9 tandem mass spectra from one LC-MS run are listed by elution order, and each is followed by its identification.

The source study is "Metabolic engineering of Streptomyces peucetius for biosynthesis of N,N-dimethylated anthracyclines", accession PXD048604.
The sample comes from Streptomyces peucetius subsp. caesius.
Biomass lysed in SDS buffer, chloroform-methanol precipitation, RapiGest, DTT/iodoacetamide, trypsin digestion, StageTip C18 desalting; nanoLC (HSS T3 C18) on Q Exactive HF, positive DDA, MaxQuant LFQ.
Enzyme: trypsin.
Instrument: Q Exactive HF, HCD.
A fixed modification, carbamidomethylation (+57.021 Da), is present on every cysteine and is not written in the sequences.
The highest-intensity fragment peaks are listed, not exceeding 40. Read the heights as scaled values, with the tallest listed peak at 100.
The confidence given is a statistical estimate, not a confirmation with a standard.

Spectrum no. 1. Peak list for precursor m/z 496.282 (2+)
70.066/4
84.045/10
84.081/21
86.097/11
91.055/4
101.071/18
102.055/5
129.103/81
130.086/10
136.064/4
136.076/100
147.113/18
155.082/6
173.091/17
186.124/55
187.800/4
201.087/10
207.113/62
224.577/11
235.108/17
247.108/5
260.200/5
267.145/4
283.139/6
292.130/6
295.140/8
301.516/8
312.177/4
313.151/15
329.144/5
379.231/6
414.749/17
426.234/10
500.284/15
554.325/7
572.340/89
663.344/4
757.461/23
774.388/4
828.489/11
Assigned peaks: 147.113 y1 +K, 260.200 y2 +L, 572.340 y5 +PSQ, 757.461 y7 +GK, 379.231 y7^2, 828.489 y8 +A, 414.749 y8^2, 235.108 b2 +YA, 292.130 b3 +G, 129.103 y1-H2O, 130.086 y1-NH3, 554.325 y5-H2O, 207.113 a2, 186.124 internal-GK, 295.140 internal-PSQ-H2O, 313.151 internal-PSQ, 426.234 internal-PSQL, 70.066 immonium P, 84.045 immonium Q-NH3, 84.081 immonium K-NH3, 86.097 immonium L/I, 101.071 immonium Q, 136.076 immonium Y
Peptide: YAGKPSQLK (confident)
Modified residues: none | Backbone bonds with an ion: 6 of 8

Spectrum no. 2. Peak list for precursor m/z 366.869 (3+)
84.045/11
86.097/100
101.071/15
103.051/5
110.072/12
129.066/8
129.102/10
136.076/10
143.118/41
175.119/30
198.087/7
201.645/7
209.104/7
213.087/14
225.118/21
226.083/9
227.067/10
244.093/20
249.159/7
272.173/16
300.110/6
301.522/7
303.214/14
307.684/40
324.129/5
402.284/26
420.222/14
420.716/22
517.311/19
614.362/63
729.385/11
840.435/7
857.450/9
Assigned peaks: 175.119 y1 +R, 303.214 y2 +K, 402.284 y3 +V, 201.645 y3^2, 517.311 y4 +D, 614.362 y5 +P, 307.684 y5^2, 729.385 y6 +D, 857.450 y7 +Q, 129.066 b2 +AG, 420.222 y7-H2O^2, 420.716 y7-NH3^2, 101.071 a2, 213.087 internal-DP, 244.093 internal-QD, 84.045 immonium Q-NH3, 86.097 immonium L/I
Peptide: AGIQDPDVKR (confident)
Modified residues: none | Backbone bonds with an ion: 8 of 9

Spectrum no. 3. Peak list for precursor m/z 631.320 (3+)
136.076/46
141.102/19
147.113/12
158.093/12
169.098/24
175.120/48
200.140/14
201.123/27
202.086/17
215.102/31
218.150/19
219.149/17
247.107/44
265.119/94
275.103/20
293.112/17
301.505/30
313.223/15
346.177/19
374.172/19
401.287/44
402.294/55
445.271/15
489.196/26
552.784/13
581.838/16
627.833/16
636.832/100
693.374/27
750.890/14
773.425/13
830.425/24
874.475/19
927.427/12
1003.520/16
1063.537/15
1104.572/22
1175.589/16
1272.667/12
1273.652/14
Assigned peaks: 147.113 y1 +K, 218.150 y2 +A, 445.271 y4 +VQ, 773.425 y7 +GRD, 874.475 y8 +T, 1003.520 y9 +E, 1104.572 y10 +T, 552.784 y10^2, 1175.589 y11 +A, 1272.667 y12 +P, 636.832 y12^2, 693.374 y13^2 +L, 750.890 y14^2 +D, 293.112 b2 +EY, 200.140 y2-H2O, 201.123 y2-NH3, 627.833 y12-H2O^2, 275.103 b2-H2O, 374.172 b3-H2O, 489.196 b4-H2O, 265.119 a2, 141.102 internal-PA-CO, 169.098 internal-PA, 215.102 internal-VD, 136.076 immonium Y
Peptide: EYVDLPATETGRDVQAK (confident)
Modified residues: none | Backbone bonds with an ion: 12 of 16

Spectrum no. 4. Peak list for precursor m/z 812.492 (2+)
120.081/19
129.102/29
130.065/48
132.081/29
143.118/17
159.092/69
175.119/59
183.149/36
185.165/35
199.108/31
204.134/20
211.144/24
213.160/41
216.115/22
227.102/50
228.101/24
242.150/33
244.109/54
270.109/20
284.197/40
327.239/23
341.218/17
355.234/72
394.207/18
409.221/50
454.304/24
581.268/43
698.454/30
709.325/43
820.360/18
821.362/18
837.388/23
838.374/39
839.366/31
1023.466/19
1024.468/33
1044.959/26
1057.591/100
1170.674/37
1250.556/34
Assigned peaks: 1057.591 y9, 1170.674 y10 +L, 213.160 b2 +VL, 284.197 b3 +A, 355.234 b4 +A, 454.304 b5 +V, 129.102 y1-H2O, 185.165 a2, 327.239 a4, 242.150 internal-AAV
Peptide: VLAAVLPQDVKLETK (fairly confident)
Modified residues: none | Backbone bonds with an ion: 5 of 14
Apparently also in the isolation window: GWTPPAQEEGEPEWQQGDSFR (3+), giving 175.119 y1, 244.109 b2, 409.221 y3, 581.268 y5, 709.325 y6, 837.388 y7, 1023.466 y8

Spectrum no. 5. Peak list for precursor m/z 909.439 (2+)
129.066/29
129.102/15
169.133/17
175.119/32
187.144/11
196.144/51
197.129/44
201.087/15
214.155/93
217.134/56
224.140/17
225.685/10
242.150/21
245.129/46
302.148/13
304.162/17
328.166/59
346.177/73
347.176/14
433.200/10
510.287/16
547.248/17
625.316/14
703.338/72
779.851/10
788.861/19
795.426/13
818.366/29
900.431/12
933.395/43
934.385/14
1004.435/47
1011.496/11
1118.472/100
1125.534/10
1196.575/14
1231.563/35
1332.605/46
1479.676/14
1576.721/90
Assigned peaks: 175.119 y1 +R, 304.162 y2 +E, 433.200 y3 +E, 547.248 y4 +N, 703.338 y6 +GV, 818.366 y7 +D, 933.395 y8 +D, 1004.435 y9 +A, 1118.472 y10 +N, 1231.563 y11 +I, 1332.605 y12 +T, 1479.676 y13 +F, 1576.721 y14 +P, 788.861 y14^2, 242.150 b2 +QI, 224.140 b2-H2O, 214.155 a2, 900.431 precursor-H2O^2, 217.134 internal-PF-CO, 245.129 internal-PF, 328.166 internal-PFT-H2O, 346.177 internal-PFT
Peptide: QIPFTINADDGVNEER (confident)
Modified residues: none | Backbone bonds with an ion: 13 of 15

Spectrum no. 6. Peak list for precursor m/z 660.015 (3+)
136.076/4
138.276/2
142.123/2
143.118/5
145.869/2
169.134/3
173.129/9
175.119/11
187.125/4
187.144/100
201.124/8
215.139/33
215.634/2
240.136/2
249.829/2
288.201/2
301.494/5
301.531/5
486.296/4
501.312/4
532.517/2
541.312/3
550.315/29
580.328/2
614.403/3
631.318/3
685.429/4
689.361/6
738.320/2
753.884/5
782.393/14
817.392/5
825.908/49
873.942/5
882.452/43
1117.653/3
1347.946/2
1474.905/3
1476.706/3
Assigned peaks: 175.119 y1 +R, 288.201 y2 +I, 501.312 y4 +VN, 614.403 y5 +L, 550.315 y9^2, 689.361 y11^2 +YD, 753.884 y12^2 +E, 782.393 y13^2 +G, 825.908 y14^2 +S, 882.452 y15^2 +L, 215.139 b2 +TL, 541.312 y9-H2O^2, 817.392 y14-NH3^2, 873.942 y15-NH3^2, 187.144 a2, 173.129 internal-LS-CO, 201.124 internal-LS, 136.076 immonium Y
Peptide: TLLSGEYDEREALVNIR (confident)
Modified residues: none | Backbone bonds with an ion: 10 of 16

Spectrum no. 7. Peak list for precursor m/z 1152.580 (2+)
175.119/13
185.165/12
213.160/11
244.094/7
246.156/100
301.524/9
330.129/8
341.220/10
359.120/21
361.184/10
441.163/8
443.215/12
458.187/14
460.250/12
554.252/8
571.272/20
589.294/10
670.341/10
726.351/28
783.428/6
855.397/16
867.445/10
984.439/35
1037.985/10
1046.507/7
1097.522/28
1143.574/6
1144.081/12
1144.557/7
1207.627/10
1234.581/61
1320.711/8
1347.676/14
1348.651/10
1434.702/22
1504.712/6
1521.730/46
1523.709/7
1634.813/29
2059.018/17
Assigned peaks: 175.119 y1 +R, 246.156 y2 +A, 361.184 y3 +D, 460.250 y4 +V, 589.294 y5 +E, 726.351 y6 +H, 855.397 y7 +E, 984.439 y8 +E, 1097.522 y9 +I, 1234.581 y10 +H, 1347.676 y11 +I, 1434.702 y12 +S, 1521.730 y13 +S, 1634.813 y14 +L, 867.445 y15^2 +V, 1046.507 y18^2 +QDD, 213.160 b2 +LV, 341.220 b3 +Q, 571.272 b5 +DD, 670.341 b6 +V, 783.428 b7 +L, 1207.627 b11, 1320.711 b12 +I, 2059.018 b18, 1504.712 y13-NH3, 1037.985 y18-NH3^2, 554.252 b5-NH3, 185.165 a2, 1143.574 precursor-H2O^2, 244.094 internal-QD, 330.129 internal-DDV, 359.120 internal-QDD, 443.215 internal-DDVL, 458.187 internal-VQDD, 1144.081 precursor-H2O^2 isotope
Peptide: LVQDDVLSSIHIEEHEVDAR (confident)
Modified residues: none | Backbone bonds with an ion: 17 of 19

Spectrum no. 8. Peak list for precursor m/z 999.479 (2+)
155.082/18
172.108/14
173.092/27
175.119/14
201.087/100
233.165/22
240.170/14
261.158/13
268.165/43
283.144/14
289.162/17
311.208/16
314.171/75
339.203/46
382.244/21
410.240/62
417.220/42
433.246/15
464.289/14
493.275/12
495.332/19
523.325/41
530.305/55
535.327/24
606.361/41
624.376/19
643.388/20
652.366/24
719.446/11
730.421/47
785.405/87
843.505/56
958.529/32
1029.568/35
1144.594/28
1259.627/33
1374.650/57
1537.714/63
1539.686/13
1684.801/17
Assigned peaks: 175.119 y1 +R, 289.162 y2 +N, 417.220 y3 +Q, 530.305 y4 +I, 643.388 y5 +I, 730.421 y6 +S, 843.505 y7 +L, 958.529 y8 +D, 1029.568 y9 +A, 1144.594 y10 +D, 1259.627 y11 +D, 1374.650 y12 +D, 1537.714 y13 +Y, 201.087 b2 +AE, 314.171 b3 +L, 173.092 a2, 233.165 internal-LF-CO, 261.158 internal-LF
Peptide: AELFYDDDADLSIIQNR (confident)
Modified residues: none | Backbone bonds with an ion: 15 of 16

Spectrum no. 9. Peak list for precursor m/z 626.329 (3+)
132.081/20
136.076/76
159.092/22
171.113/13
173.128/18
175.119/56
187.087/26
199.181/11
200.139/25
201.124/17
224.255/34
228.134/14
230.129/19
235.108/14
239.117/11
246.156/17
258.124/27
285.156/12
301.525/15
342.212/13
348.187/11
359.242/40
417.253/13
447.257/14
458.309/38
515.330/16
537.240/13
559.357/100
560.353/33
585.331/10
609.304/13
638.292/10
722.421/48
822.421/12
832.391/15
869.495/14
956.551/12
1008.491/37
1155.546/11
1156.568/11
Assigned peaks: 175.119 y1 +R, 246.156 y2 +A, 359.242 y3 +L, 458.309 y4 +V, 559.357 y5 +T, 722.421 y6 +Y, 869.495 y7 +F, 258.124 b2 +AW, 822.421 b8, 1008.491 b10 +AD, 342.212 y3-NH3, 230.129 a2, 171.113 internal-VA, 173.128 internal-TV-CO, 201.124 internal-TV, 228.134 internal-GVA, 239.117 internal-TH, 285.156 internal-GGVA, 136.076 immonium Y, 159.092 immonium W
Peptide: AWITHGGVADFYTVLAR (confident)
Modified residues: none | Backbone bonds with an ion: 9 of 16